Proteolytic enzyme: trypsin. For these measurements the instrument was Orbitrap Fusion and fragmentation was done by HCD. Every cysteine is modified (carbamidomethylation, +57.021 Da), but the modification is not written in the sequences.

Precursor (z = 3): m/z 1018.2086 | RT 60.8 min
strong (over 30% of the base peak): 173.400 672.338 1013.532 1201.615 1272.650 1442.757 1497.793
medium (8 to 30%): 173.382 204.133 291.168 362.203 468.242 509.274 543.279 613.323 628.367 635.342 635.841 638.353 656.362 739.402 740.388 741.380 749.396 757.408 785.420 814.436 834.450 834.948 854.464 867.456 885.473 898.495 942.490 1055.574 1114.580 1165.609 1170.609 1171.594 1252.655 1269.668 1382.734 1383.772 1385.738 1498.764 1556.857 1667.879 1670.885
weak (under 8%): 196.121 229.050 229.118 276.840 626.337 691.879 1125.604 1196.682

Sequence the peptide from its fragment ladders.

In neutral form, the 3+ precursor at m/z 1018.2086 has a mass of 3051.604 Da.

Reading from the C-terminal end, the y series starts at water plus a proton (19.018):
y2 204.133: +185.115 = a gap consistent with G + K
y3 291.168: +87.035 = S
y4 362.203: +71.035 = A
y5 509.274: +147.071 = F
y6 672.338: +163.064 = Y
y7 785.420: +113.082 = L/I
y8 898.495: +113.075 = L/I
y9 1013.532: +115.037 = D
y10 1114.580: +101.048 = T
y11 1201.615: +87.035 = S
y12 1272.650: +71.035 = A
y13 1385.738: +113.088 = L/I
y14 1442.757: +57.019 = G
y16 1670.885: +228.128 = a gap consistent with D + L/I, or E + V
Subtract the last y ion from the whole peptide (MH+): 1381.73 = a stretch that the mass alone does not identify

For the b series, read from the N-terminus and start from a proton (1.007):
b(n) 543.279: +542.272 = a stretch that the mass alone does not identify
b(n) 656.362: +113.083 = L/I
b(n) 757.408: +101.046 = T
b(n) 814.436: +57.028 = G
b(n) 885.473: +71.037 = A
b(n) 942.490: +57.017 = G
b(n) 1055.574: +113.084 = L/I
b(n) 1170.609: +115.035 = D
b(n) 1269.668: +99.059 = V
b(n) 1382.734: +113.066 = L/I
b(n) 1667.879: +285.145 = a gap consistent with E + R, or V + W

Together the steps give [542.272 Da]LTGAGLDVL[228.128 Da]GLASTDLLYFAS[185.115 Da], with each open stretch written as its mass. Any L could be I.

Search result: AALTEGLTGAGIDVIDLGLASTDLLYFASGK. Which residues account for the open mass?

AALTEG weighs 542.270, for the gap of 542.272.
DL weighs 228.111, for the gap of 228.128.
GK weighs 185.116, for the gap of 185.115.
The whole peptide comes to 3051.602 Da, against 3051.604 measured.

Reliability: near certain
Annotation:
y2+ 204.133
internal ID 229.118
y3+ 291.168
y4+ 362.203
b5-H2O+ 468.242
y5+ 509.274
b6+ 543.279
a7+ 628.367
b7-H2O+ 638.353
b7+ 656.362
y6+ 672.338
b8-H2O+ 739.402
b8+ 757.408
y7+ 785.420
b9+ 814.436
b10-H2O+ 867.456
b10+ 885.473
y8+ 898.495
b11+ 942.490
y9+ 1013.532
b12+ 1055.574
y10+ 1114.580
b13+ 1170.609
y11+ 1201.615
b14+ 1269.668
y12+ 1272.650
b15+ 1382.734
y13+ 1385.738
y14+ 1442.757
b16+ 1497.793
b18+ 1667.879
y16+ 1670.885